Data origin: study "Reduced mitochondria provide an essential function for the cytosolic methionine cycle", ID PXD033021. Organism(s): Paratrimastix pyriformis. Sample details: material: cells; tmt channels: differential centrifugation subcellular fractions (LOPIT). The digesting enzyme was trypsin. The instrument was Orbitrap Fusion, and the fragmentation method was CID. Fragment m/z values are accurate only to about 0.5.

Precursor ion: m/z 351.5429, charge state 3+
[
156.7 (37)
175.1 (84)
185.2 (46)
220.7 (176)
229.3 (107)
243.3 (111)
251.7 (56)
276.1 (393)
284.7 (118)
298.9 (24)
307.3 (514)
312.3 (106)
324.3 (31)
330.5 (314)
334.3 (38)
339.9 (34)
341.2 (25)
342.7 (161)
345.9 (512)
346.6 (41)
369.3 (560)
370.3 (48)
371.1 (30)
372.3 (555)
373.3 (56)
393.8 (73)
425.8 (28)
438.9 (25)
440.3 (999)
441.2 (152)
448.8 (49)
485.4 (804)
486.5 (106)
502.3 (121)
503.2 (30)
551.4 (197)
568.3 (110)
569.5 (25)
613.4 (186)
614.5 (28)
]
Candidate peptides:
1) (+229.16)-AAIQAGHR - 0.99
Theoretical neutral mass: 1051.6090 Da
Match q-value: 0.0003
From protein: beta-N-acetylhexosaminidase (PAPYR_883, A0ABQ8UT37)
Location: 779-786
Precursor neutral mass: 1051.607 Da
Stretches of unproven order: A1-A2
Ion assignments:
156.7,y2 2+
175.1,y1
185.2,y3 2+
220.7,y4 2+
243.3,b3 2+
284.7,y5 2+
307.3,b4 2+
312.3,y2
341.2,y6 2+
342.7,b5 2+
345.9,parent-H2O 3+
369.3,y3
370.3,y3 isotope
372.3,b2
373.3,b2 isotope
440.3,y4
441.2,y4 isotope
485.4,b3
486.5,b3 isotope
568.3,y5
569.5,y5 isotope
613.4,b4
614.5,b4 isotope